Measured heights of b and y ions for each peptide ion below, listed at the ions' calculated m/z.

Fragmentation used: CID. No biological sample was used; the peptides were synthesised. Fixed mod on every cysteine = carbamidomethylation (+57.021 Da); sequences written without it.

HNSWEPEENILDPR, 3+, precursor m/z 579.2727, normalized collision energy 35
(272.172 33) = y2+
(327.635 1) = b5++
(364.208 1) = y6++
(387.199 15) = y3+
(428.730 2) = y7++
(440.683 2) = b7++
(493.251 2) = y8++
(500.283 46) = y4+
(505.204 6) = b8++
(525.220 3) = b4+
(541.777 9) = y9++
(562.226 15) = b9++
(606.299 2) = y10++
(613.367 4) = y5+
(618.768 100) = b10++
(654.263 22) = b5+
(675.310 38) = b11++
(727.410 5) = y6+
(732.823 22) = b12++
(781.350 1) = b13++
(856.452 2) = y7+
(880.358 3) = b7+
(1009.401 2) = b8+
(1123.444 4) = b9+

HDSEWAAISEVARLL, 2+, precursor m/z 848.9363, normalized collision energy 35
(253.093 11) = b2+
(340.125 3) = b3+
(401.287 6) = y3+
(450.779 5) = y8++
(469.168 13) = b4+
(472.324 13) = y4+
(571.393 16) = y5+
(648.796 1) = b12++
(655.247 21) = b5+
(679.377 1) = y12++
(700.435 16) = y6+
(726.284 81) = b6+
(780.407 2) = y14++
(783.389 100) = b14++
(787.467 70) = y7+
(797.321 33) = b7+
(900.551 37) = y8+
(910.405 46) = b8+
(971.588 57) = y9+
(997.437 10) = b9+
(1042.625 54) = y10+
(1126.480 9) = b10+
(1225.548 11) = b11+
(1228.705 35) = y11+
(1296.585 8) = b12+
(1357.747 12) = y12+
(1444.779 43) = y13+
(1559.806 14) = y14+

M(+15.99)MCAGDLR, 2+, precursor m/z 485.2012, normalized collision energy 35
(175.119 6) = y1+
(279.083 20) = b2+
(288.203 100) = y2+
(346.163 5) = y6++
(403.230 5) = y3+
(411.683 2) = y7++
(439.114 29) = b3+
(460.251 28) = y4+
(510.151 13) = b4+
(531.289 50) = y5+
(567.172 3) = b5+
(682.199 67) = b6+
(691.319 79) = y6+
(795.283 5) = b7+
(822.360 8) = y7+

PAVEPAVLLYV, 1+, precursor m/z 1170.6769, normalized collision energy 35
(397.208 10) = b4+
(494.261 15) = b5+
(565.298 5) = b6+
(606.386 1) = y5+
(664.366 26) = b7+
(677.423 2) = y6+
(774.476 22) = y7+
(777.451 44) = b8+
(890.535 95) = b9+
(903.519 5) = y8+
(1002.587 5) = y9+
(1053.598 100) = b10+

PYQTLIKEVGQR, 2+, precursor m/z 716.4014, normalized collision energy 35
(261.123 11) = b2+
(303.178 1) = y2+
(358.706 1) = y6++
(360.199 16) = y3+
(389.182 48) = b3+
(415.248 3) = y7++
(422.750 1) = b7++
(459.267 58) = y4+
(471.790 15) = y8++
(487.271 1) = b8++
(490.230 16) = b4+
(522.314 3) = y9++
(586.343 51) = y10++
(588.310 65) = y5+
(603.314 26) = b5+
(629.346 3) = b11++
(667.875 35) = y11++
(829.489 100) = y7+
(844.493 6) = b7+
(942.573 35) = y8+
(973.535 17) = b8+
(1043.621 53) = y9+
(1072.604 13) = b9+
(1129.625 3) = b10+
(1171.679 18) = y10+
(1257.684 7) = b11+
(1334.743 2) = y11+